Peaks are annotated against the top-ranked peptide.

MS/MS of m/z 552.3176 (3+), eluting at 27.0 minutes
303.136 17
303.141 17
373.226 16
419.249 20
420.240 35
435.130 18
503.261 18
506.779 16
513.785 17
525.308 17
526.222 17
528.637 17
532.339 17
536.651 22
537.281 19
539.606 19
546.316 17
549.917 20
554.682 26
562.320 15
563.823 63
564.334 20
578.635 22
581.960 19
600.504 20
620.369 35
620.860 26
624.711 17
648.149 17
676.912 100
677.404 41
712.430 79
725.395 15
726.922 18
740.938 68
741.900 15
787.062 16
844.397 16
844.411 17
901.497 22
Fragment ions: 901.497: y8; 563.823: y10^2; 620.369: y11^2; 676.912: y12^2; 712.430: y13^2; 740.938: y14^2; 546.316: prec-18^3
Peptide call: SSGALLPKPQM[Oxidation]RGLLA
Certainty: probable, 90%
Lower-ranked matches: none close
Mods: oxidation on M11; Chemical formula: C72H127N21O21S; Explained intensity: 37%; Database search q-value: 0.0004; Protein's organism: Mus musculus; Order not fixed by the main ion series: P7-K8, P9-A16

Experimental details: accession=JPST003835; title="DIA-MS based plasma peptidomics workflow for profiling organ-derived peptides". Taxonomy: Mus musculus. Sample conditions: material: liver; extract: endogenous peptide extract. There was no protease digestion in this experiment. The peptides were measured on timsTOF HT.